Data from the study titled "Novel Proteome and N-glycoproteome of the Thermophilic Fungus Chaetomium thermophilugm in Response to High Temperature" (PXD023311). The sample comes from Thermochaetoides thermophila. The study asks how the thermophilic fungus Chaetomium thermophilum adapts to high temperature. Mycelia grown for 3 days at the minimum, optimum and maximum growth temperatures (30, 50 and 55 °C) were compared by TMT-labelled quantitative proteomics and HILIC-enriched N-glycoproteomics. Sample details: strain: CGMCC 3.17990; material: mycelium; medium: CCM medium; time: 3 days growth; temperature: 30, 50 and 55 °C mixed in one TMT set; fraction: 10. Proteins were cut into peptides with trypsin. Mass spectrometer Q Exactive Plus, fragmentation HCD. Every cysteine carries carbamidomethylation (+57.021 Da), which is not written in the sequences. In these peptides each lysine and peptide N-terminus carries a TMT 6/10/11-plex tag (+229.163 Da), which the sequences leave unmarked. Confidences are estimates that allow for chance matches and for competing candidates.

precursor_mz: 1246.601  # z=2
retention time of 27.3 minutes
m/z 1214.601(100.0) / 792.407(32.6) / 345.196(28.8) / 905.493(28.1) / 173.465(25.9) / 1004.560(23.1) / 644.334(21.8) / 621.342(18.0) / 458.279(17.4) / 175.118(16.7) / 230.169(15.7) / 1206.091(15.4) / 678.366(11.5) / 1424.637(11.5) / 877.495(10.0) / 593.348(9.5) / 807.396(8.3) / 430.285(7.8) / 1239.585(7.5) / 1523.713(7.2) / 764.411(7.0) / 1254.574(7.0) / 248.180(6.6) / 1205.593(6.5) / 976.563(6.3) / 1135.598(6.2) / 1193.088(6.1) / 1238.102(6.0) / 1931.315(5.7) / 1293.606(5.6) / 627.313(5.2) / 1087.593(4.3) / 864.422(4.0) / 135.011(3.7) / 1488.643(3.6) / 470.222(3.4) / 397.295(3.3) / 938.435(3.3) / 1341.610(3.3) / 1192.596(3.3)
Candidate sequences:
- DLYGNIVM[Oxidation]SGGTTMYPGLSDR	98%
Modifications: oxidation on M8
Theoretical neutral mass: 2491.1926 Da
Matched intensity: 80%
Cleavages seen: 13 of 20
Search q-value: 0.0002
Taxon: Chaetomium thermophilum
Order not fixed by the main ion series: G10-T13, P16-D20
Explained peaks:
m/z 1214.601(100.0) <p-CH4SO++> / 792.407(32.6) <b5> / 345.196(28.8) <b1> / 905.493(28.1) <b6> / 173.465(25.9) <n/a> / 1004.560(23.1) <b7> / 644.334(21.8) <y6> / 621.342(18.0) <b3> / 458.279(17.4) <b2> / 175.118(16.7) <y1> / 230.169(15.7) <intact tag> / 1206.091(15.4) <n/a> / 678.366(11.5) <b4> / 1424.637(11.5) <y14-CH4SO> / 877.495(10.0) <a6> / 593.348(9.5) <a3> / 807.396(8.3) <y7> / 430.285(7.8) <a2> / 1239.585(7.5) <n/a> / 1523.713(7.2) <y15-CH4SO> / 764.411(7.0) <a5> / 1254.574(7.0) <y12> / 248.180(6.6) <n/a> / 1205.593(6.5) <n/a> / 976.563(6.3) <a7> / 1135.598(6.2) <n/a> / 1193.088(6.1) <n/a> / 1238.102(6.0) <n/a> / 1931.315(5.7) <n/a> / 1293.606(5.6) <n/a> / 627.313(5.2) <y6-NH3> / 1087.593(4.3) <b8-CH4SO> / 864.422(4.0) <n/a> / 135.011(3.7) <n/a> / 1488.643(3.6) <y14> / 470.222(3.4) <int. PGLSD> / 397.295(3.3) <n/a> / 938.435(3.3) <y8> / 1341.610(3.3) <y13> / 1192.596(3.3) <n/a>